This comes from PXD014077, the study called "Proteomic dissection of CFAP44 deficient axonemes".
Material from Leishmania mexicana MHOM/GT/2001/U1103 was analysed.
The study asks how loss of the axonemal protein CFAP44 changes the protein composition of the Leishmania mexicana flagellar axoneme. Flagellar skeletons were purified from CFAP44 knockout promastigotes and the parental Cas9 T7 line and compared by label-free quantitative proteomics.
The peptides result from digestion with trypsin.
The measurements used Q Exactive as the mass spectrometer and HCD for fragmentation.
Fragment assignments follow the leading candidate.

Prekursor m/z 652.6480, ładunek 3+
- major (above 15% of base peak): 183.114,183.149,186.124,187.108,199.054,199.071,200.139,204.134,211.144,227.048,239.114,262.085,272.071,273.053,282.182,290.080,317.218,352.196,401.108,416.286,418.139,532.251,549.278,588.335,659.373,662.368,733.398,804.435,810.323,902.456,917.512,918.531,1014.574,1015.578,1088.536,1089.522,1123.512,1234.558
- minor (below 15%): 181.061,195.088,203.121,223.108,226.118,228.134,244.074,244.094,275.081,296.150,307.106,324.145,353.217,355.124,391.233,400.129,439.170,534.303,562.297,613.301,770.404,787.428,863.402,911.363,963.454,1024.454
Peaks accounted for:
m/z 186.124: y(2)-H2O
m/z 187.108: y(2)-NH3
m/z 204.134: y(2)
m/z 244.094: int. AGD
m/z 262.085: a(2)
m/z 272.071: b(2)-H2O
m/z 290.080: b(2)
m/z 317.218: y(3)
m/z 352.196: int. LTH
m/z 400.129: b(3)-H2O
m/z 401.108: b(3)-NH3
m/z 416.286: y(4)
m/z 418.139: b(3)
m/z 439.170: int. HWD
m/z 588.335: y(6)
m/z 613.301: y(11) 2+
m/z 659.373: y(7)
m/z 770.404: y(8)-NH3
m/z 787.428: y(8)
m/z 902.456: y(9)
m/z 1088.536: y(10)
First choice: C[Carbamidomethyl]EQVLTHWDQAGDVLGK (almost certain)
Modified residues: carbamidomethylation on C1; Bond coverage: 11 of 16; From protein: Paraflagellar rod protein (LMXM_07_0310, E9AL41); Protein positions: 518-534; Order taken from the database: C1-E2, V4-T6, G12-D13, G16-K17
Probably co-isolated: EC[Carbamidomethyl]PLAALPNYR, charge 2, m/z 652.33; its peaks: y(4) 549.278, y(6) 733.398, y(7) 804.435, y(9) 1014.574